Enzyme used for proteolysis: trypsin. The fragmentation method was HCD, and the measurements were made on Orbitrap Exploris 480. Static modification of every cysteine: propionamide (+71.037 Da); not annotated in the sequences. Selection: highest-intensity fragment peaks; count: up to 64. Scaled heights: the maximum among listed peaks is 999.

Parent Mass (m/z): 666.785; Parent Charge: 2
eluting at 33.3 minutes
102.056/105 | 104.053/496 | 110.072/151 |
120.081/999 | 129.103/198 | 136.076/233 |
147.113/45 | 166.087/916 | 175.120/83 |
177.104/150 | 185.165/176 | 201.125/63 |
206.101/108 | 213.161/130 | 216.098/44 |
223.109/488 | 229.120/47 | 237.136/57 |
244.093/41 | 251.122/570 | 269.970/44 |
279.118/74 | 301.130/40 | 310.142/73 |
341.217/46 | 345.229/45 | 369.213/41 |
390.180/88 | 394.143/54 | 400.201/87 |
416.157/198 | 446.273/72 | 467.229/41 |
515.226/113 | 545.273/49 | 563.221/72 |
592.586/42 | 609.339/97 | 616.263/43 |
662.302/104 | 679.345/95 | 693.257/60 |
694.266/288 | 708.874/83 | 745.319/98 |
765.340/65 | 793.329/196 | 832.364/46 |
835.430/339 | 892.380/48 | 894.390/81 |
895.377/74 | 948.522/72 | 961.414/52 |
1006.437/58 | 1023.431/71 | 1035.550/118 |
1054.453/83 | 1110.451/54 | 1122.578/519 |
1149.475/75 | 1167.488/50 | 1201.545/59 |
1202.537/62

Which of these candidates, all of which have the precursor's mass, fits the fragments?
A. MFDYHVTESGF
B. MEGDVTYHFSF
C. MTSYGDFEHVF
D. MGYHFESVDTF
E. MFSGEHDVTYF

A, which is MFDYHVTESGF. How many b and y ions match? 12 for A, 2 for B, 2 for C, 2 for D and 4 for E.

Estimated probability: 0.99
What each peak is:
imm E: 102.06
imm M: 104.05
imm H: 110.07
imm F: 120.08
imm Y: 136.08
y1: 166.09
internal VT: 201.13
y2: 223.11
internal HV: 237.14
a2: 251.12
b2: 279.12
internal YH: 301.13
y3: 310.14
b3: 394.14
internal YHV: 400.20
internal DYH: 416.16
internal HVTE: 467.23
internal DYHV: 515.23
b5: 694.27
a6: 765.34
b6: 793.33
b7: 894.39
b8: 1023.43
y9: 1054.45
b9: 1110.45
b10-H2O: 1149.48
b10: 1167.49